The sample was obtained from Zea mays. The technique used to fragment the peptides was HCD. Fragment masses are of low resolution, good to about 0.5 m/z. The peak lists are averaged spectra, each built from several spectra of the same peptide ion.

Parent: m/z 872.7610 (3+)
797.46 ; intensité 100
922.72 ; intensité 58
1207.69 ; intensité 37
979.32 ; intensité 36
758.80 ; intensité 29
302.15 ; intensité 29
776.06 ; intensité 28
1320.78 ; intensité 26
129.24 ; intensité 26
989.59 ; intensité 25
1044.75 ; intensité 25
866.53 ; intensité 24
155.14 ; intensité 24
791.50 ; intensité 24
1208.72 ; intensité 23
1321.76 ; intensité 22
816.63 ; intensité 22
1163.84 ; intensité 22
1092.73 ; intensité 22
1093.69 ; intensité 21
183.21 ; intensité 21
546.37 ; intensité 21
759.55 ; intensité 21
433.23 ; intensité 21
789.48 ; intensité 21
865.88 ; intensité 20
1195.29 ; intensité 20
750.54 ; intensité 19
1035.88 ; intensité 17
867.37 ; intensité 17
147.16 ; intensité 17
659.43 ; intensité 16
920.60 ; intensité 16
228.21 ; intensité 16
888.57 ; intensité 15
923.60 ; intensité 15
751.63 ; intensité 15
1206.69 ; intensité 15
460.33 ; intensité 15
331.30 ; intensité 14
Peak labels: y21^3 at 797.46 | y16^2 at 922.72 | y17^2 at 979.32 | y13^2 or y20-18^3 at 758.80 | y1-18 at 129.24 | y9 at 989.59 | y18^2 at 1044.75 | y14^2 at 816.63 | y7 at 789.48 | y15^2 at 865.88 | y21^2 at 1195.29 | y1 at 147.16 | b2 at 228.21 | y8 at 888.57 | y4 at 460.33 | y3 at 331.30
Hits:
1. LNPGM(ox)MLLVDFENHTVVDDEALK	65%
2. LNPGMM(ox)LLVDFENHTVVDDEALK	30%
The doubt is over which residue is modified.